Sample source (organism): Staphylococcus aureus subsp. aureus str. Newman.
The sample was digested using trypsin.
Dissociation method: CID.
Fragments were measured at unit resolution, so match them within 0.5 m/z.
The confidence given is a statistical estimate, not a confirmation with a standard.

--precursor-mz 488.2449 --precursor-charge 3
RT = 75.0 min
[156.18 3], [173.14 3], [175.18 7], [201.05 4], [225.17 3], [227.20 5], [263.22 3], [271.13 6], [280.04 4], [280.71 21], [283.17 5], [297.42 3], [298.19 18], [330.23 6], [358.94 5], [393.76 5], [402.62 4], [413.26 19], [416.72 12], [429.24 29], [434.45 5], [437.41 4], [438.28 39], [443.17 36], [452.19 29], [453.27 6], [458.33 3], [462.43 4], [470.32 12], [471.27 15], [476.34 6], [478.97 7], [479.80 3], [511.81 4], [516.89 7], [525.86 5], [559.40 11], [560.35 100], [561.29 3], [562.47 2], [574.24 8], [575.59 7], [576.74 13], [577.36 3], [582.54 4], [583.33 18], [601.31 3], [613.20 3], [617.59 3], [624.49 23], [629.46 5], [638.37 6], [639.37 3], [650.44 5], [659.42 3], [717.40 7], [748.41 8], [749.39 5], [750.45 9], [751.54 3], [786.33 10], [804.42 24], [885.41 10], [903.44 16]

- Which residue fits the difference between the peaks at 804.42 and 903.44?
  The residue mass of valine (V) is 99.07, which matches the gap of 99.02.

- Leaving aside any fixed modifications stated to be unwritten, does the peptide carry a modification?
  Yes, this peptide carries a heavy SILAC label on R12.

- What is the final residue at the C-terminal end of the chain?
  Residue: arginine (R).

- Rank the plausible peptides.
  1. YIHSTDSVFDIR[+10.0083] 99%

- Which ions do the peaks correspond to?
  560.35 -> y4 | 443.17 -> b8-H2O^2 | 452.19 -> b8^2 | 804.42 -> b7 | 280.71 -> y4^2 | 413.26 -> y3 | 298.19 -> y2 | 583.33 -> b10^2 | 903.44 -> b8 | 786.33 -> b7-H2O | 885.41 -> b8-H2O | 574.24 -> b10-H2O^2 or a5 | 717.40 -> b6 | 330.23 -> y5^2 | 650.44 -> y11^2 | 659.42 -> y5 | 561.29 -> y4+i